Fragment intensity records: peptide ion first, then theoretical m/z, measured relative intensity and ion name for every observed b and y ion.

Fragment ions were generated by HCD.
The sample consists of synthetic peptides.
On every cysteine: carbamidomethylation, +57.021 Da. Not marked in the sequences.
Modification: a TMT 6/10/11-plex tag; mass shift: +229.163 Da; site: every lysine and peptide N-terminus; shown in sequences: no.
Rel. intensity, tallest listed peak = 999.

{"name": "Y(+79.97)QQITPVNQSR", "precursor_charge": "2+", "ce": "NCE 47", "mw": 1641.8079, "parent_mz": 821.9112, "data": [[175.119,989,"y1"],[262.151,330,"y2"],[390.210,240,"y3"],[473.200,969,"b1"],[504.252,220,"y4"],[601.258,729,"b2"],[603.321,70,"y5"],[700.374,490,"y6"],[729.317,999,"b3"],[801.421,130,"y7"],[842.401,190,"b4"],[914.505,80,"y8"],[943.449,70,"b5"],[1042.564,60,"y9"],[1170.623,60,"y10"]]}

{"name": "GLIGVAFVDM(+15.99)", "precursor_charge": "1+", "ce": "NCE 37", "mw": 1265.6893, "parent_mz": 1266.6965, "data": [[166.053,20,"y1"],[281.080,50,"y2"],[287.192,220,"b1"],[400.276,689,"b2"],[513.360,440,"b3"],[570.381,999,"b4"],[669.450,679,"b5"],[740.487,629,"b6"],[887.555,260,"b7"],[986.624,70,"b8"],[1101.651,80,"b9"]]}

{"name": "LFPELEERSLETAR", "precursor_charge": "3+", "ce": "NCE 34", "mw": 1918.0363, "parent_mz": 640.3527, "data": [[175.119,450,"y1"],[246.156,40,"y2"],[343.254,290,"b1"],[347.204,280,"y3"],[416.735,240,"y7 2+"],[476.246,70,"y4"],[481.257,999,"y8 2+"],[490.323,350,"b2"],[545.778,20,"y9 2+"],[589.330,70,"y5"],[602.320,559,"y10 2+"],[622.348,110,"b8 2+"],[665.864,30,"b9 2+"],[676.362,170,"y6"],[715.368,140,"y12 2+"],[716.418,330,"b4"],[722.406,40,"b10 2+"],[786.927,200,"b11 2+"],[788.902,170,"y13 2+"],[829.502,100,"b5"],[837.451,120,"b12 2+"],[872.970,150,"b13 2+"],[958.545,150,"b6"],[1087.587,30,"b7"]]}

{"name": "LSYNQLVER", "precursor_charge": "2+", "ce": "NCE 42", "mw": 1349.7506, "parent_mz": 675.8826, "data": [[175.119,999,"y1"],[304.162,130,"y2"],[343.254,290,"b1"],[403.230,120,"y3"],[430.286,549,"b2"],[516.314,90,"y4"],[593.350,390,"b3"],[644.373,70,"y5"],[707.393,589,"b4"],[758.416,90,"y6"],[835.451,609,"b5"],[921.479,90,"y7"],[948.535,190,"b6"],[1008.511,300,"y8"],[1047.604,40,"b7"],[1176.646,100,"b8"]]}

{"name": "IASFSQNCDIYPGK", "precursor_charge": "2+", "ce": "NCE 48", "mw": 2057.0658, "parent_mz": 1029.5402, "data": [[343.254,999,"b1"],[376.276,360,"y1"],[414.291,839,"b2"],[433.297,200,"y2"],[501.323,739,"b3"],[530.350,829,"y3"],[648.392,280,"b4"],[693.413,100,"y4"],[735.424,190,"b5"],[863.482,70,"b6"],[977.525,50,"b7"],[1252.583,80,"b9"]]}

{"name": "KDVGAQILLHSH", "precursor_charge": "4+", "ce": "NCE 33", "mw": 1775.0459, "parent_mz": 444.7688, "data": [[156.077,120,"y1"],[190.587,30,"y3 2+"],[243.109,200,"y2"],[247.130,20,"y4 2+"],[303.672,20,"y5 2+"],[351.731,140,"b2 2+"],[380.168,150,"y3"],[401.265,60,"b3 2+"],[429.776,330,"b4 2+"],[465.295,559,"b5 2+"],[493.252,150,"y4"],[529.324,999,"b6 2+"],[585.866,200,"b7 2+"],[606.336,110,"y5"],[642.408,30,"b8 2+"],[719.420,20,"y6"],[929.582,20,"b5"]]}

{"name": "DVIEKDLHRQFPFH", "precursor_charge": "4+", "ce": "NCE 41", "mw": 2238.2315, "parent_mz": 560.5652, "data": [[156.077,999,"y1"],[303.145,40,"y2"],[345.197,120,"b1"],[400.198,50,"y3"],[444.266,110,"b2"],[470.278,20,"b8 3+"],[484.746,10,"y7 2+"],[522.312,170,"b9 3+"],[541.288,30,"y8 2+"],[564.998,120,"b10 3+"],[579.842,539,"b6 2+"],[614.021,100,"b11 3+"],[636.384,80,"b7 2+"],[646.372,110,"b12 3+"],[686.392,270,"b4"],[695.395,60,"b13 3+"],[704.914,80,"b8 2+"],[777.431,10,"y10 2+"],[782.964,20,"b9 2+"],[831.426,10,"y6"],[841.952,20,"y11 2+"],[846.994,20,"b10 2+"],[898.494,70,"y12 2+"],[968.485,10,"y7"]]}

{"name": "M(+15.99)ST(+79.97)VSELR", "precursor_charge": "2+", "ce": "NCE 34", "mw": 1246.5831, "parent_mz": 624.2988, "data": [[175.119,380,"y1"],[288.203,999,"y2"],[377.206,80,"b1"],[417.246,80,"y3"],[464.238,30,"b2"],[504.278,200,"y4"],[603.346,370,"y5"],[784.360,20,"y6"],[871.392,20,"y7"],[960.395,40,"b6"],[1073.479,10,"b7"]]}

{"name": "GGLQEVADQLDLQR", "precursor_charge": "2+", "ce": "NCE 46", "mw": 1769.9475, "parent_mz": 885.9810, "data": [[175.119,999,"y1"],[287.192,260,"b1"],[303.178,140,"y2"],[344.213,559,"b2"],[416.262,769,"y3"],[457.297,569,"b3"],[531.289,80,"y4"],[585.356,599,"b4"],[644.373,50,"y5"],[714.398,889,"b5"],[772.431,200,"y6"],[813.467,210,"b6"],[884.504,80,"b7"],[887.458,20,"y7"],[958.495,30,"y8"],[999.531,210,"b8"],[1057.564,20,"y9"],[1127.589,20,"b9"],[1186.606,10,"y10"]]}

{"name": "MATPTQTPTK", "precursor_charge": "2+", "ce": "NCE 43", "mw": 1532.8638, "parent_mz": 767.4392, "data": [[361.211,779,"b1"],[376.276,539,"y1"],[432.248,849,"b2"],[477.323,120,"y2"],[533.295,759,"b3"],[574.376,999,"y3"],[675.424,250,"y4"],[731.396,110,"b5"],[803.482,90,"y5"],[859.455,130,"b6"],[904.530,70,"y6"],[960.502,90,"b7"],[1001.583,260,"y7"]]}

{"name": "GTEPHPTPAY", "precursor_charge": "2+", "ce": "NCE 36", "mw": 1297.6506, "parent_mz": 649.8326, "data": [[182.081,70,"y1"],[253.118,80,"y2"],[350.171,609,"y3"],[376.200,599,"b5 2+"],[388.239,60,"b2"],[424.727,40,"b6 2+"],[451.219,40,"y4"],[475.251,180,"b7 2+"],[517.282,909,"b3"],[548.271,70,"y5"],[559.296,80,"b9 2+"],[614.335,470,"b4"],[751.394,999,"b5"],[782.383,40,"y7"],[949.494,90,"b7"]]}

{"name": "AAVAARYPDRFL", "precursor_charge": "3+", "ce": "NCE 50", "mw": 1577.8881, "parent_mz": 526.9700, "data": [[132.102,50,"y1"],[279.170,60,"y2"],[301.207,410,"b1"],[372.244,999,"b2"],[385.248,200,"b6 2+"],[435.271,230,"y3"],[466.779,30,"b7 2+"],[471.313,729,"b3"],[542.350,460,"b4"],[572.819,130,"b9 2+"],[613.387,130,"b5"],[647.351,190,"y5"],[810.414,50,"y6"]]}

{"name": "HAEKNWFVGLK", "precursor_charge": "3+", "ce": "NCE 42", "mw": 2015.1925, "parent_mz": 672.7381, "data": [[367.229,460,"b1"],[376.276,999,"y1"],[438.266,210,"b2"],[462.787,100,"b4 2+"],[489.360,150,"y2"],[519.808,370,"b5 2+"],[546.381,799,"y3"],[567.309,200,"b3"],[612.848,240,"b6 2+"],[645.450,350,"y4"],[686.382,160,"b7 2+"],[725.453,40,"y8 2+"],[764.427,60,"b9 2+"],[792.518,180,"y5"],[825.493,90,"y10 2+"],[978.597,70,"y6"],[1038.610,70,"b5"]]}

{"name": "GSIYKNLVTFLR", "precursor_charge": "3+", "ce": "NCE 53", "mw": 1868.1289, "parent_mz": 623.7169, "data": [[175.119,999,"y1"],[287.192,220,"b1"],[288.203,110,"y2"],[374.224,659,"b2"],[435.271,100,"y3"],[487.308,519,"b3"],[504.318,360,"b5 2+"],[536.319,80,"y4"],[561.340,659,"b6 2+"],[617.882,140,"b7 2+"],[635.388,140,"y5"],[650.371,220,"b4"],[667.416,270,"b8 2+"],[748.472,90,"y6"],[862.515,50,"y7"]]}